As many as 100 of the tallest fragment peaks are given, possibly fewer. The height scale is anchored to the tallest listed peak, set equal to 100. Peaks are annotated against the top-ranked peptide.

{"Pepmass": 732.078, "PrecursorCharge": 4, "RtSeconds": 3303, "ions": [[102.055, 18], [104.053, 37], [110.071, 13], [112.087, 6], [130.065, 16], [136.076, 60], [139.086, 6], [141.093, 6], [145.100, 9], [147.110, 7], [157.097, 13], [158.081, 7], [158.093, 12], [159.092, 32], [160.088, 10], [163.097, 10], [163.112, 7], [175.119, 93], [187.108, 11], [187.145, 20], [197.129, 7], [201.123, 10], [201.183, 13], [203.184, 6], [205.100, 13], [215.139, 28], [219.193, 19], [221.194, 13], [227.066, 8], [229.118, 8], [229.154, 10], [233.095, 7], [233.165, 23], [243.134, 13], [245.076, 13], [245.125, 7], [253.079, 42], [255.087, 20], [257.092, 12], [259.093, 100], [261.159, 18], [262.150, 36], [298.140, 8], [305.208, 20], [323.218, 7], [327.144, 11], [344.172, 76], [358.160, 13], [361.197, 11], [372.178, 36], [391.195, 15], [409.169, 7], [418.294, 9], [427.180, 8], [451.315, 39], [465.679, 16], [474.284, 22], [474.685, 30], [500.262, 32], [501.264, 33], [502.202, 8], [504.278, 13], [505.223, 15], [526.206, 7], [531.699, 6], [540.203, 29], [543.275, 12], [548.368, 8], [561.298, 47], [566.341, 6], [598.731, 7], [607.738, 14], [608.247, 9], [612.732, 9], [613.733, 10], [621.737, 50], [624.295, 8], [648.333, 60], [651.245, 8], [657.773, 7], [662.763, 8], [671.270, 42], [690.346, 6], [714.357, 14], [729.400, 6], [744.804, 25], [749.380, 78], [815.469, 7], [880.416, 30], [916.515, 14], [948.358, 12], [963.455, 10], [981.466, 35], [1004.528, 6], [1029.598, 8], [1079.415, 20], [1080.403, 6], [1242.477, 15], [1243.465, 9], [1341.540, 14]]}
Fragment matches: 102.055 is a1 | 104.053 is immonium M | 110.071 is immonium H | 112.087 is immonium R-NH3 | 136.076 is immonium Y | 158.093 is y1-NH3 | 175.119 is y1 | 201.123 is int VT | 205.100 is int TM-CO | 215.139 is int IE-CO | 227.066 is int ED-H2O | 233.095 is int TM | 233.165 is int FI-CO | 243.134 is int IE | 245.076 is int ED | 245.125 is y2-NH3 | 261.159 is int FI | 262.150 is y2 | 358.160 is int IED | 372.178 is int HPH | 391.195 is y3 | 465.679 is b8-H2O^2 | 474.685 is b8^2 | 504.278 is y4 | 531.699 is b9-NH3^2 | 540.203 is b9^2 | 561.298 is y5 | 612.732 is b10-H2O^2 | 621.737 is b10^2 | 648.333 is y6 | 662.763 is b11-NH3^2 | 671.270 is b11^2 | 744.804 is b12^2 | 749.380 is y7 | 880.416 is y8 | 948.358 is b8 | 963.455 is y9-H2O | 981.466 is y9 | 1079.415 is b9 | 1242.477 is b10 | 1341.540 is b11
Assignment: ESHPHDMNMYVFIEDVTMTSGIESR [99%]
Modifications: none; Chemical formula: C124H189N33O43S3; Intensity explained: 54%; Backbone bonds with an ion: 14 of 24; From protein: C-type lectin (C7M84_000901, A0A3R7QW14); Residues: 121-145; Organism: Penaeus vannamei

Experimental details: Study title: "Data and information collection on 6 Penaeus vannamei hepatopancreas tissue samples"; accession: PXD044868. Origin (species): Penaeus vannamei. Experimental condition: material: hepatopancreas; treatment: white spot syndrome virus infection; time: 12 h post infection. The digestion used trypsin. Instrument: Q Exactive HF.